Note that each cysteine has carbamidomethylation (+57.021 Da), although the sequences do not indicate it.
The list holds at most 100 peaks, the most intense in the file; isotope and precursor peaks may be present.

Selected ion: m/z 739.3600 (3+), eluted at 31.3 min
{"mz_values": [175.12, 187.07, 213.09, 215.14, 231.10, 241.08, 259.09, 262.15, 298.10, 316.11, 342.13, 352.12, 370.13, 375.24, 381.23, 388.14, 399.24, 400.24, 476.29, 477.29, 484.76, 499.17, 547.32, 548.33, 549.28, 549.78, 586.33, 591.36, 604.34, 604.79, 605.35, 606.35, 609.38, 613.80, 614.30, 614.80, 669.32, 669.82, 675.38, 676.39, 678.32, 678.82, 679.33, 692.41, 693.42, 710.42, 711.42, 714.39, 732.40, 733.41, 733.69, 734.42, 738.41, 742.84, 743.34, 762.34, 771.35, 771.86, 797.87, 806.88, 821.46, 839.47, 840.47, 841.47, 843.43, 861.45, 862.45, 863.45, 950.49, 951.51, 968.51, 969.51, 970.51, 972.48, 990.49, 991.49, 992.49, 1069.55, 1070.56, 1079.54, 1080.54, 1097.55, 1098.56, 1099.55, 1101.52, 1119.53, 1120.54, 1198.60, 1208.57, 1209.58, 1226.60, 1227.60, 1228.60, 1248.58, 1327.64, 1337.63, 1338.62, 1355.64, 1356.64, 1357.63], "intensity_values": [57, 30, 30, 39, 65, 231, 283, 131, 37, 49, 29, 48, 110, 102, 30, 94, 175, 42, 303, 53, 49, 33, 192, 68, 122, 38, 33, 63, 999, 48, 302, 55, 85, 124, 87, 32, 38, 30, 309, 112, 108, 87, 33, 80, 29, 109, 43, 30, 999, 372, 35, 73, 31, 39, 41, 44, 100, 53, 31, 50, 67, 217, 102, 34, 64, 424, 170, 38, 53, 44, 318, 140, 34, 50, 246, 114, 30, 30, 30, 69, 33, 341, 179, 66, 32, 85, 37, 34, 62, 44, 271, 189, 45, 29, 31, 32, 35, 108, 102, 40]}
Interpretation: Q(+0.98)LRPLTEEEEEEGAGATLSR (99%)
Mods: deamidation on Q1 | Molecular formula: C91H150N26O38 | Theoretical neutral mass: 2215.0604 Da | Error: -1.0 ppm | Intensity explained: 96% | Precursor neutral mass: 2215.058 Da | Order not fixed by the main ion series: Q1-R3, P4-L5
Annotation:
175.12	y1
187.07	int. EG
213.09	int. TE-H2O
215.14	a2
231.10	int. TE
241.08	int. EE-H2O
259.09	int. EE
262.15	y2
298.10	int. EEG-H2O
316.11	int. EEG
370.13	int. EEE-H2O
375.24	y3
381.23	b3-H2O
388.14	int. EEE
399.24	b3
400.24	b3 M+1
476.29	y4
477.29	y4 M+1
484.76	b8^2
547.32	y5
548.33	y5 M+1
549.28	b9^2
549.78	b9^2 M+1
586.33	y6-H2O
591.36	b5-H2O
604.34	y6
604.79	b10-H2O^2
605.35	y6 M+1
606.35	y6 M+2
609.38	b5
613.80	b10^2
614.30	b10^2 M+1
614.80	b10^2 M+2
669.32	b11-H2O^2
669.82	b11-H2O^2 M+1
675.38	y7
676.39	y7 M+1
678.32	b11^2
678.82	b11^2 M+1
679.33	b11^2 M+2
692.41	b6-H2O
693.42	b6-H2O M+1
710.42	b6
711.42	b6 M+1
714.39	y8-H2O
732.40	y8
733.41	y8 M+1
733.69	precursor-NH3^3
771.35	b13^2
771.86	b13^2 M+1
797.87	b14-H2O^2
806.88	b14^2
821.46	b7-H2O
839.47	b7
840.47	b7 M+1
841.47	b7 M+2
843.43	y9-H2O
861.45	y9
862.45	y9 M+1
863.45	y9 M+2
950.49	b8-H2O
968.51	b8
969.51	b8 M+1
970.51	b8 M+2
972.48	y10-H2O
990.49	y10
991.49	y10 M+1
992.49	y10 M+2
1069.55	a9
1070.56	a9 M+1
1079.54	b9-H2O
1080.54	b9-H2O M+1
1097.55	b9
1098.56	b9 M+1
1101.52	y11-H2O
1119.53	y11
1120.54	y11 M+1
1198.60	a10
1208.57	b10-H2O
1209.58	b10-H2O M+1
1226.60	b10
1227.60	b10 M+1
1228.60	b10 M+2
1248.58	y12
1327.64	a11
1337.63	b11-H2O
1338.62	b11-NH3
1355.64	b11
1356.64	b11 M+1
1357.63	b11 M+2

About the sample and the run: This sample is of Homo sapiens origin. The experiment used HCD for fragmentation.